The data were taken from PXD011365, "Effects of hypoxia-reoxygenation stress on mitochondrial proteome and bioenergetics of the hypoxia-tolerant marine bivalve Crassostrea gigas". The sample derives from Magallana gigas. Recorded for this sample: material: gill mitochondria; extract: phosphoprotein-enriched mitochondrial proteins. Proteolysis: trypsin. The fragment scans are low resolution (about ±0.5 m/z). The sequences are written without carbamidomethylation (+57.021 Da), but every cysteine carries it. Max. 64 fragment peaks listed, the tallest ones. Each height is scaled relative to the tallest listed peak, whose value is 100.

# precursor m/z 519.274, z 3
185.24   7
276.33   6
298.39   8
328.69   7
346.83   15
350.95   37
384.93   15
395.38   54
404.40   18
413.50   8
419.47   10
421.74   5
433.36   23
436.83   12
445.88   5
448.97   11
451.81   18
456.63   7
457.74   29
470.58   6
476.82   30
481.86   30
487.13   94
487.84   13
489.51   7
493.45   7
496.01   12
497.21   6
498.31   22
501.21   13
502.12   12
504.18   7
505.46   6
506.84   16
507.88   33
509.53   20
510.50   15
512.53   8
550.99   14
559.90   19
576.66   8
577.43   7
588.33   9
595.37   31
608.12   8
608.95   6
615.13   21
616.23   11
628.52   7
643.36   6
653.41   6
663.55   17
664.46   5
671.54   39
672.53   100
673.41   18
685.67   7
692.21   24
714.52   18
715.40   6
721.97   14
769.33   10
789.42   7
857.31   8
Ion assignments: y3 +TRK (404.40) | y5++ +HD (328.69) | y7++ +VS (421.74) | y9++ +EE (550.99) | y10++ +K (615.13) | y11++ +D (672.53) | y12++ +V (721.97) | y12+++ (481.86) | b6 (714.52) | b9+++ +VSH (346.83) | b10++ +D (576.66) | y4-H2O (501.21) | a2 (185.24) | b6 isotope (715.40)
Sequences that fit: {"LVDKEEVSHDTRK": "99%"}
PTMs: none
Matched intensity: 26%
Backbone bonds with an ion: 8 of 12